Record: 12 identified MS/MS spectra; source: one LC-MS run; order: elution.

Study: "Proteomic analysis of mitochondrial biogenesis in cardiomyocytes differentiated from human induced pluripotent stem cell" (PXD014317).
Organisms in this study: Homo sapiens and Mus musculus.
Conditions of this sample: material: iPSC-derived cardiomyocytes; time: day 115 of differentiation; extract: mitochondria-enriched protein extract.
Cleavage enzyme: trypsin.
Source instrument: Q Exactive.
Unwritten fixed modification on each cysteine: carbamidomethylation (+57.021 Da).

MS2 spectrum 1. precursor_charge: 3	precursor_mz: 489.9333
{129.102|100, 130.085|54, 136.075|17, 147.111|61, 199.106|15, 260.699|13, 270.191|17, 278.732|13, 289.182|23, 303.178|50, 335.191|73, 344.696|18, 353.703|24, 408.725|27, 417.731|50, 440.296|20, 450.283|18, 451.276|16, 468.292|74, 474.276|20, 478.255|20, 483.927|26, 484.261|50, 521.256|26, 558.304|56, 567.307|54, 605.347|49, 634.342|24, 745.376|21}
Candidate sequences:
* RLPTHTQLADTSK - firm, 99%
Precursor mass error: -4.1 ppm
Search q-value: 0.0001
Ion assignments:
* 129.102 = y1-H2O
* 130.085 = y1-NH3
* 147.111 = y1
* 199.106 = internal PT
* 270.191 = b2
* 303.178 = b5 2+
* 335.191 = y3
* 344.696 = b6-H2O 2+
* 353.703 = b6 2+
* 408.725 = b7-H2O 2+
* 417.731 = b7 2+
* 440.296 = a4
* 450.283 = b4-H2O
* 468.292 = b4
* 474.276 = b8 2+
* 483.927 = precursor-H2O 3+
* 484.261 = precursor-NH3 3+
* 521.256 = y5
* 558.304 = b10-H2O 2+
* 567.307 = b10 2+
* 605.347 = b5
* 634.342 = y6
* 745.376 = y7-NH3

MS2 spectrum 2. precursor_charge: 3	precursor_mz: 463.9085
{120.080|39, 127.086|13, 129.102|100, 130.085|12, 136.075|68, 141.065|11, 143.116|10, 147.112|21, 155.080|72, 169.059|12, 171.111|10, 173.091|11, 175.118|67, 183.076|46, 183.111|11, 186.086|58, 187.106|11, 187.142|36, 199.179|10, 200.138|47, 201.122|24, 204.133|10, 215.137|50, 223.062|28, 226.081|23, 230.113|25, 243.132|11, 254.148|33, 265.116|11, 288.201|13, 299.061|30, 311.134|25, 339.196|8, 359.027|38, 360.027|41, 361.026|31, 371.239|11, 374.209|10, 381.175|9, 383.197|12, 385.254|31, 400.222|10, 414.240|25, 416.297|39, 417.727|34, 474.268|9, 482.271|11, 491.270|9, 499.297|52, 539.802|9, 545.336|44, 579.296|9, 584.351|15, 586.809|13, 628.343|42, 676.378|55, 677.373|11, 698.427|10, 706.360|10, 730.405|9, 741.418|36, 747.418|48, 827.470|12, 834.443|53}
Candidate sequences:
* EAQNLSAMEIRK - firm, 99%
Precursor mass error: -3.3 ppm
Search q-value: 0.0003
Ion assignments:
* 129.102 = y1-H2O
* 130.085 = y1-NH3
* 147.112 = y1
* 173.091 = a2
* 183.076 = b2-H2O
* 200.138 = y3-NH3 2+
* 311.134 = b3-H2O
* 374.209 = y6 2+
* 416.297 = y3
* 417.727 = y7 2+
* 474.268 = y8 2+
* 545.336 = y4
* 586.809 = y10-NH3 2+
* 676.378 = y5
* 747.418 = y6
* 834.443 = y7

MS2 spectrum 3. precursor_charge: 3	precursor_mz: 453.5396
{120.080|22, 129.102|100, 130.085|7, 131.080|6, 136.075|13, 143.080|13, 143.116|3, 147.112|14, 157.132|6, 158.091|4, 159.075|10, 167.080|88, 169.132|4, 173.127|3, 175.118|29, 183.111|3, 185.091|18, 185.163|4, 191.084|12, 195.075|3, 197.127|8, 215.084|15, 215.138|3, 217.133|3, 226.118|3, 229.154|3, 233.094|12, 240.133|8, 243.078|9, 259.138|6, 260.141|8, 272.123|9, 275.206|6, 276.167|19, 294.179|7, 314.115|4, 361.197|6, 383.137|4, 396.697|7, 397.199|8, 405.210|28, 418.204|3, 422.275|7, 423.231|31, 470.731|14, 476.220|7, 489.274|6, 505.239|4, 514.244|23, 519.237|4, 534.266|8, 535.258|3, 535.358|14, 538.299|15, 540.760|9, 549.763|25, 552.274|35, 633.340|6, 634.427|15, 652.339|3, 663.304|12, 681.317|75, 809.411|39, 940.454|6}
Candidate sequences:
* EMASMKEEFTR - firm, 99%
Precursor mass error: -2.7 ppm
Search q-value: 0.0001
Ion assignments:
* 120.080 = imm. F
* 131.080 = internal AS-CO
* 158.091 = y1-NH3
* 159.075 = internal AS
* 175.118 = y1
* 233.094 = a2
* 243.078 = b2-H2O
* 259.138 = y2-NH3
* 260.141 = internal MK
* 276.167 = y2
* 314.115 = b3-H2O
* 396.697 = y6-NH3 2+
* 405.210 = y6 2+
* 423.231 = y3
* 470.731 = y7 2+
* 505.239 = y8-H2O 2+
* 514.244 = y8 2+
* 534.266 = y4-H2O
* 540.760 = y9-H2O 2+
* 549.763 = y9 2+
* 552.274 = y4
* 663.304 = y5-H2O
* 681.317 = y5
* 809.411 = y6
* 940.454 = y7

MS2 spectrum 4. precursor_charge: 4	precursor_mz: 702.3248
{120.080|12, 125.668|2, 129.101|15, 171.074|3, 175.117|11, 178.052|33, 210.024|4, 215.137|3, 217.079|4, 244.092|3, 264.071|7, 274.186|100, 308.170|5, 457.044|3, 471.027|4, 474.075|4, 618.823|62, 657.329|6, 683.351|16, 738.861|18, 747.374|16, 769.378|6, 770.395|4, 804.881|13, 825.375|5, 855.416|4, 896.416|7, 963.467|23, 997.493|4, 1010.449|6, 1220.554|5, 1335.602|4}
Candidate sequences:
* KFEEGSFANSTDQEPTRPQPGGGDVR - good, 90%
Precursor mass error: -9.0 ppm
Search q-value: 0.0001
Ion assignments:
* 120.080 = imm. F
* 175.117 = y1
* 217.079 = internal TD
* 244.092 = internal DQ
* 274.186 = y2
* 618.823 = y12 2+
* 657.329 = y7
* 683.351 = y13 2+
* 738.861 = y14-NH3 2+
* 747.374 = y14 2+
* 804.881 = y15 2+
* 825.375 = b7
* 855.416 = y16 2+
* 896.416 = b8
* 1010.449 = b9

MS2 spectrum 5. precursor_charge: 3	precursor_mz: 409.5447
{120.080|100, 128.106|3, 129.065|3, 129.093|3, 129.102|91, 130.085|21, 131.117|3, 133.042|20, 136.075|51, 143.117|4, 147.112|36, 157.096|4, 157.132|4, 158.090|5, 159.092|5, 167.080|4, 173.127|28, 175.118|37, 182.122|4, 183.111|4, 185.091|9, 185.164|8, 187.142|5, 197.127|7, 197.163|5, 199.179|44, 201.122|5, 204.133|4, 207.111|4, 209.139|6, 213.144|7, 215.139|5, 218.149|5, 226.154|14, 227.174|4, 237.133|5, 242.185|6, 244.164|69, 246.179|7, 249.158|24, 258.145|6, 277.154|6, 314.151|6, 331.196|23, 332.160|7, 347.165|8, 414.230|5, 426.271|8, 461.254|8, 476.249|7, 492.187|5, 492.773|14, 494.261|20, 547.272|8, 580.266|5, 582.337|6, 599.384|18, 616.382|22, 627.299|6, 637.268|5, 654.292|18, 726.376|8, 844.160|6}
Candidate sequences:
* KIPSFCYSPK - firm, 99%
Precursor mass error: -3.5 ppm
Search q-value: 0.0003
Ion assignments:
* 120.080 = imm. F
* 129.102 = y1-H2O
* 130.085 = y1-NH3
* 133.042 = imm. C(cam)
* 136.075 = imm. Y
* 147.112 = y1
* 157.096 = y3-H2O 2+
* 167.080 = internal PS-H2O
* 185.091 = internal PS
* 226.154 = y2-H2O
* 242.185 = b2
* 244.164 = y2
* 314.151 = internal PSF-H2O
* 331.196 = y3
* 332.160 = internal PSF
* 426.271 = b4
* 476.249 = y4-H2O
* 492.187 = internal PSFC
* 494.261 = y4
* 637.268 = y5-NH3
* 654.292 = y5

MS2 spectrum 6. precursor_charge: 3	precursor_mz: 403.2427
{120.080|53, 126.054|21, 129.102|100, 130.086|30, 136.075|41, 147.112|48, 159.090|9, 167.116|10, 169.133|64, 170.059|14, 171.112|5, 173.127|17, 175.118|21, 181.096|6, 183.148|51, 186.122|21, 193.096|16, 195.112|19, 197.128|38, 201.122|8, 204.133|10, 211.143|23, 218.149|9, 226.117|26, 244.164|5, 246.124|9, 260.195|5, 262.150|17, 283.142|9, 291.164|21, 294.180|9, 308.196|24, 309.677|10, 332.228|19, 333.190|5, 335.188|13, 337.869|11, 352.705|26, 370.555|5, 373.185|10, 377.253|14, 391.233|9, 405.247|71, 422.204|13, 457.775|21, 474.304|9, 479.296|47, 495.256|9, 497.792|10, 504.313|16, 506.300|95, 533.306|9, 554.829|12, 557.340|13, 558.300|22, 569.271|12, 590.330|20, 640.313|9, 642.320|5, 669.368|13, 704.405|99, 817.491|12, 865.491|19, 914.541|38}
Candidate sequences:
* VPPPLPQFGKK - firm, 99%
Precursor mass error: -5.1 ppm
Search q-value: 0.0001
Ion assignments:
* 120.080 = imm. F
* 129.102 = y1-H2O
* 130.086 = y1-NH3
* 147.112 = y1
* 167.116 = internal PP-CO
* 169.133 = a2
* 183.148 = internal PL-CO
* 186.122 = internal GK
* 195.112 = internal PP
* 197.128 = b2
* 211.143 = internal PL
* 226.117 = internal PQ
* 294.180 = b3
* 308.196 = internal PPL
* 332.228 = y3
* 333.190 = internal FGK
* 337.869 = y9 3+
* 352.705 = y6 2+
* 373.185 = internal PQF
* 391.233 = b4
* 405.247 = internal PPPL
* 457.775 = y8 2+
* 479.296 = y4
* 497.792 = y9-NH3 2+
* 504.313 = b5
* 506.300 = y9 2+
* 533.306 = internal PPLPQ
* 554.829 = y10 2+
* 558.300 = internal PQFGK
* 590.330 = y5-NH3
* 704.405 = y6
* 817.491 = y7
* 914.541 = y8

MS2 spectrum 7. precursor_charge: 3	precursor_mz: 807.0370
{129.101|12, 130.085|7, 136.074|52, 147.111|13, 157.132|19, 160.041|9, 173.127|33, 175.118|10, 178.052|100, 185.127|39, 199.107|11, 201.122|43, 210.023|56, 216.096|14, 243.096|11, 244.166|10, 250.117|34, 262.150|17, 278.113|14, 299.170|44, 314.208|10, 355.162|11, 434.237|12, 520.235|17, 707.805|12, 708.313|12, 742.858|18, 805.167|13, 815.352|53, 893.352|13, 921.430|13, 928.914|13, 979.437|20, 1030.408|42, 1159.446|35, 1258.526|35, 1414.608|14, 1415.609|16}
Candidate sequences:
* LANYTNLSQGVVEHEEDEESR - firm, 99%
Precursor mass error: -1.8 ppm
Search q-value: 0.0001
Ion assignments:
* 136.074 = imm. Y
* 157.132 = a2
* 173.127 = internal LS-CO
* 175.118 = y1
* 185.127 = b2
* 201.122 = internal LS
* 216.096 = internal TN
* 250.117 = internal NY-CO
* 262.150 = y2
* 278.113 = internal NY
* 299.170 = b3
* 520.235 = y4
* 707.805 = y12 2+
* 708.313 = y12 2+ M+1
* 815.352 = y14 2+
* 893.352 = y7
* 928.914 = y16 2+
* 979.437 = y17 2+
* 1030.408 = y8
* 1159.446 = y9
* 1258.526 = y10
* 1414.608 = y12
* 1415.609 = y12 M+1

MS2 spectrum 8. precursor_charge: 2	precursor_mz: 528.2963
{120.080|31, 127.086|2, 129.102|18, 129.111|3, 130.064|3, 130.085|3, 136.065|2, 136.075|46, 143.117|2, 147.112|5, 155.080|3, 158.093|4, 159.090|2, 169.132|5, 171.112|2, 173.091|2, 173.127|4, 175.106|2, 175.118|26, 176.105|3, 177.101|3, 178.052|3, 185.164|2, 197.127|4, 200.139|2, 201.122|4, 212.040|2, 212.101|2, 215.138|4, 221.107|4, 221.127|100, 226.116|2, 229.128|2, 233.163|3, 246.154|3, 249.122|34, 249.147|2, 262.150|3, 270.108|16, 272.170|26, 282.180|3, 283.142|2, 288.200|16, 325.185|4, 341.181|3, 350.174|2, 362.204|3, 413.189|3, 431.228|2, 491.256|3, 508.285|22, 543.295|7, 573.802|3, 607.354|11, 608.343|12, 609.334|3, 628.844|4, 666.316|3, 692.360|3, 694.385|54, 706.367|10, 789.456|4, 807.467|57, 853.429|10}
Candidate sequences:
* TFLSVYVAR - firm, 99%
Precursor mass error: -2.9 ppm
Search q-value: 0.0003
Ion assignments:
* 120.080 = imm. F
* 136.075 = imm. Y
* 143.117 = internal VA-CO
* 158.093 = y1-NH3
* 171.112 = internal VA
* 173.127 = internal LS-CO
* 175.118 = y1
* 201.122 = internal LS
* 221.127 = a2
* 229.128 = y2-NH3
* 246.154 = y2
* 249.122 = b2
* 362.204 = b3
* 431.228 = b4-H2O
* 491.256 = y4-NH3
* 508.285 = y4
* 607.354 = y5
* 694.385 = y6
* 789.456 = y7-H2O
* 807.467 = y7

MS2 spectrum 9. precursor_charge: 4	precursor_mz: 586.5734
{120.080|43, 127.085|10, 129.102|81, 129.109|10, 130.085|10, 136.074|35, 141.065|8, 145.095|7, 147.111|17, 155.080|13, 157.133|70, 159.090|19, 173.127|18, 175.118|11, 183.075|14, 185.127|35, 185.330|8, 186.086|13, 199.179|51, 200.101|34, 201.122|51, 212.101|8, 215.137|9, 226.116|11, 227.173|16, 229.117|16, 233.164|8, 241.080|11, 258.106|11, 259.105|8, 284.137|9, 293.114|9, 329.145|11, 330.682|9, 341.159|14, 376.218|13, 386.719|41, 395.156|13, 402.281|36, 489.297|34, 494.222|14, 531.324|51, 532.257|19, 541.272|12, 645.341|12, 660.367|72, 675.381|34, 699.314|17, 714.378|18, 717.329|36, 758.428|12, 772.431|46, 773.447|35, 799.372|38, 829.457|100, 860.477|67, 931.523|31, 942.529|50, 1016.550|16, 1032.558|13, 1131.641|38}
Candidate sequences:
* IAQEATVLKDELTASLEEVRK - good, 90%
Precursor mass error: -2.1 ppm
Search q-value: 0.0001
Ion assignments:
* 129.102 = y1-H2O
* 130.085 = y1-NH3
* 147.111 = y1
* 157.133 = a2
* 185.127 = b2
* 329.145 = internal AQE
* 330.682 = y5 2+
* 402.281 = y3
* 531.324 = y4
* 660.367 = y5
* 773.447 = y6
* 860.477 = y7
* 931.523 = y8
* 942.529 = y17-H2O 2+
* 1032.558 = y9

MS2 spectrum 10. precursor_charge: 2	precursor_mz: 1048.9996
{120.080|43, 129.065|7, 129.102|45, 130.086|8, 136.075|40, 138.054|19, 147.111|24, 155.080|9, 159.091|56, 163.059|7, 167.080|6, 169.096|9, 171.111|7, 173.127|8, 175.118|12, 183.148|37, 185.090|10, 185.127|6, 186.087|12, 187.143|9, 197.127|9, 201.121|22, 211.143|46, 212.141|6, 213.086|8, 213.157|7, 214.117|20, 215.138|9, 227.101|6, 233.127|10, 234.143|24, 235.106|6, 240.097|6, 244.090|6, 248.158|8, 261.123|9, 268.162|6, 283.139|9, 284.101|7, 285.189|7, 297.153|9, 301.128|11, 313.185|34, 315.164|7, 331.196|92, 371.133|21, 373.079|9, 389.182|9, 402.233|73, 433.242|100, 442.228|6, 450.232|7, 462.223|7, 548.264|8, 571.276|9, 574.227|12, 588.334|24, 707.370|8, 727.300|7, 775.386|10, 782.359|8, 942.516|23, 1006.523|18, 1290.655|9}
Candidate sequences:
* DSWNAGIM(ox)TVM(ox)SALSVAPSK - good, 90%
Precursor mass error: -3.4 ppm
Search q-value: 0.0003
Ion assignments:
* 129.102 = y1-H2O
* 130.086 = y1-NH3
* 147.111 = y1
* 159.091 = imm. W
* 234.143 = y2
* 268.162 = internal VAP
* 313.185 = y3-H2O
* 331.196 = y3
* 371.133 = b3-H2O
* 389.182 = internal AGIM(ox)
* 402.233 = y4
* 574.227 = b5
* 588.334 = y6
* 727.300 = b7-NH3
* 942.516 = y10-CH4SO
* 1006.523 = y10

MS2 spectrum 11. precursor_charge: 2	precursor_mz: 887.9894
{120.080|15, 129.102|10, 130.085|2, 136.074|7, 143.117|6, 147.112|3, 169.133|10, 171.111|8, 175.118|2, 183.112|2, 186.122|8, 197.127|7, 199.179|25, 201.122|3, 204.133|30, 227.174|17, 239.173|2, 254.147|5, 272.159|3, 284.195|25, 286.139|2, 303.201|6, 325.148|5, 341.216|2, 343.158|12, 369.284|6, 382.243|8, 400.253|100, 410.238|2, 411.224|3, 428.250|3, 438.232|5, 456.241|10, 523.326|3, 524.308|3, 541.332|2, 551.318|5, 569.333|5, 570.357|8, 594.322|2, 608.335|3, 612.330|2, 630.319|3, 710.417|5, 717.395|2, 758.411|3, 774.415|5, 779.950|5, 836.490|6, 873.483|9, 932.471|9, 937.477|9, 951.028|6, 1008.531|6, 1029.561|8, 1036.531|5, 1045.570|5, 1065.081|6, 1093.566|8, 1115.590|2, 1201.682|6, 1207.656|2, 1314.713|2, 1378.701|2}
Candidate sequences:
* ILGLGDLGVYGM(ox)GIPVGK - firm, 99%
Precursor mass error: -3.2 ppm
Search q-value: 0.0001
Ion assignments:
* 129.102 = y1-H2O
* 130.085 = y1-NH3
* 136.074 = imm. Y
* 143.117 = internal LG-CO
* 147.112 = y1
* 169.133 = internal PV-CO
* 171.111 = internal LG
* 186.122 = y2-H2O
* 197.127 = internal PV
* 199.179 = a2
* 204.133 = y2
* 227.174 = b2
* 254.147 = internal PVG
* 284.195 = b3
* 286.139 = internal LGD
* 303.201 = y3
* 341.216 = internal LGLG
* 343.158 = internal GLGD
* 382.243 = y4-H2O
* 400.253 = y4
* 541.332 = a6
* 551.318 = b6-H2O
* 569.333 = b6
* 570.357 = y6
* 710.417 = y8-CH4SO
* 717.395 = y7
* 774.415 = y8
* 873.483 = y9-CH4SO
* 937.477 = y9
* 1029.561 = y11-CH4SO
* 1036.531 = y10
* 1093.566 = y11
* 1378.701 = y14

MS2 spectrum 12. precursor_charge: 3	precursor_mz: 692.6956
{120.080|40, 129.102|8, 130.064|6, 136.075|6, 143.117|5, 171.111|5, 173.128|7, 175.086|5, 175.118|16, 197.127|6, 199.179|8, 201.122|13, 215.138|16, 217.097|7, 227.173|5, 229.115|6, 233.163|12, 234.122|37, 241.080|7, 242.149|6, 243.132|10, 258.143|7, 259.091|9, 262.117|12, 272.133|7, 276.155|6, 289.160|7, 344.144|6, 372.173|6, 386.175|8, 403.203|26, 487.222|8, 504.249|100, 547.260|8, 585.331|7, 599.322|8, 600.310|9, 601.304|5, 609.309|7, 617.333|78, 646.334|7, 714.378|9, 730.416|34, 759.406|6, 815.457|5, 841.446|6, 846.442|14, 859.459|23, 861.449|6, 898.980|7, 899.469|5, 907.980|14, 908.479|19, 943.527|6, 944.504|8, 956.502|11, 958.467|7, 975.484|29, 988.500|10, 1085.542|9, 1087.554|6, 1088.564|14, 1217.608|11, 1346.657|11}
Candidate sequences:
* NFSLRLDELEELLTNNR - firm, 99%
Precursor mass error: +0.1 ppm
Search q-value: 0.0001
Ion assignments:
* 120.080 = imm. F
* 173.128 = internal SL-CO
* 175.118 = y1
* 197.127 = internal LT-H2O
* 199.179 = internal LL-CO
* 201.122 = internal SL
* 215.138 = internal LT
* 227.173 = internal LL
* 229.115 = internal LD
* 234.122 = a2
* 241.080 = internal EE-H2O
* 243.132 = internal EL
* 259.091 = internal EE
* 262.117 = b2
* 272.133 = y2-NH3
* 289.160 = y2
* 372.173 = internal ELE
* 386.175 = y3-NH3
* 403.203 = y3
* 487.222 = y4-NH3
* 504.249 = y4
* 599.322 = y5-H2O
* 600.310 = y5-NH3
* 601.304 = b5-NH3
* 609.309 = b10 2+
* 617.333 = y5
* 730.416 = y6
* 841.446 = y7-H2O
* 846.442 = b7
* 859.459 = y7
* 898.980 = y15-H2O 2+
* 899.469 = y15-NH3 2+
* 907.980 = y15 2+
* 908.479 = y15 2+ M+1
* 975.484 = b8
* 988.500 = y8
* 1088.564 = b9
* 1217.608 = b10
* 1346.657 = b11